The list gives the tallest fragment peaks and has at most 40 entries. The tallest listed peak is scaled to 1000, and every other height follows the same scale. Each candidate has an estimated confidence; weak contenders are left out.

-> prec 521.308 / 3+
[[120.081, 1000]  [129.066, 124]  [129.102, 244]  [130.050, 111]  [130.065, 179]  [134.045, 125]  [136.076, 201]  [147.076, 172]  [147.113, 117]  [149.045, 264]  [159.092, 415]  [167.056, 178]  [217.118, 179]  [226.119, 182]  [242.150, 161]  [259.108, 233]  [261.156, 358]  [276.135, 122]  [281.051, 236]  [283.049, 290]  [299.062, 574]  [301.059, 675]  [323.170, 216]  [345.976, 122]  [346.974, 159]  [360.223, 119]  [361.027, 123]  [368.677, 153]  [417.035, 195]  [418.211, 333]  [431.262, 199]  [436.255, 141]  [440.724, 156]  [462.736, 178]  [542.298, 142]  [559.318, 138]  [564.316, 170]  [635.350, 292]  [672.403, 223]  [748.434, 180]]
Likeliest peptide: AAPPQLQALLQAVNK (90%)
PTMs: none
Explained intensity: 16%
Bond coverage: 6 of 14
Residues whose order the peaks leave open: A1-L9
Matched peaks: 129.102 -> y1-H2O | 147.113 -> y1 | 261.156 -> y2 | 360.223 -> y3 | 431.262 -> y4 | 542.298 -> y5-NH3 | 559.318 -> y5 | 672.403 -> y6

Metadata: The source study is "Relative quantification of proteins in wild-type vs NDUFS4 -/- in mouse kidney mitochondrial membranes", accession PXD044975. Derived from Mus musculus. Sample details: material: kidney mitochondrial membranes; genotype: Ndufs4 knockout (-/-); health: Leigh syndrome model; time: age 4-5 weeks. The digesting enzyme was trypsin. Run on Q Exactive HF, fragmented with HCD.